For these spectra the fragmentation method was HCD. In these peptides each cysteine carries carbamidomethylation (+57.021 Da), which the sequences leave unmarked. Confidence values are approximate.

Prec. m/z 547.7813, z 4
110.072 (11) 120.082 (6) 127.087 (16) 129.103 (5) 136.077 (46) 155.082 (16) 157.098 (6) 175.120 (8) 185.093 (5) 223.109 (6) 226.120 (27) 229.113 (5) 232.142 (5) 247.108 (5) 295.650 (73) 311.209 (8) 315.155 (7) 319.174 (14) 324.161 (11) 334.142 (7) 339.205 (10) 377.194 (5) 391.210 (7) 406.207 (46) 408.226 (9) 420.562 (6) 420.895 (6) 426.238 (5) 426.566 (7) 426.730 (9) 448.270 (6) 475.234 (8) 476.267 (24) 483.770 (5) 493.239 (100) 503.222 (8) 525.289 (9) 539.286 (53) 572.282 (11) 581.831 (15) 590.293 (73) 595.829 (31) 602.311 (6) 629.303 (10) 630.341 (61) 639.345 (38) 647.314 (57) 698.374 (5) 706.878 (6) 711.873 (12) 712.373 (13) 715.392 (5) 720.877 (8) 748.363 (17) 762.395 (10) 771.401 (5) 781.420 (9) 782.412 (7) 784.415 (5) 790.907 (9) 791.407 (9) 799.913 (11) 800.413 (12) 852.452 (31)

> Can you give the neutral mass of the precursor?
First m/z − 1.00728, then × 4: 2187.096 Da.

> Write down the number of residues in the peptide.
Residue count: 22.

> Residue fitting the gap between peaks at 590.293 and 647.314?
Here the gap is 57.021, a match for glycine (G) with its residue mass of 57.021.

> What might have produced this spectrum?
GPALHPAHAPQISYTGPSSSGR
Probability: 0.99
Could also be: none found

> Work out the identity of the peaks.
y1 (175.12), y2 (232.14), y3 (319.17), y4 (406.21), y5 (493.24), y6 (590.29), y6^2 (295.65), y7 (647.31), y7^2 (324.16), y8 (748.36), b2 (155.08), b3 (226.12), b4 (339.21), b5 (476.27), b8 (781.42), b8^2 (391.21), b9 (852.45), b9^2 (426.73), b11^2 (539.29), b12^2 (595.83), b13^2 (639.35), b13^3 (426.57), b14^2 (720.88), b15^2 (771.40), b16^2 (799.91), y5-H2O (475.23), y6-H2O (572.28), y7-H2O (629.30), y7-H2O^2 (315.16), b13-H2O^2 (630.34), b14-H2O^2 (711.87), b15-H2O^2 (762.40), b16-H2O^2 (790.91), a2 (127.09), a4 (311.21), a5 (448.27), internal PS-CO (157.10), internal PS (185.09), internal PAHA (377.19), internal PQIS (426.24), internal PAHAPQ (602.31), imm(H) (110.07), imm(Y) (136.08), b14-H2O^2 isotope (712.37), b16-H2O^2 isotope (791.41), b16^2 isotope (800.41)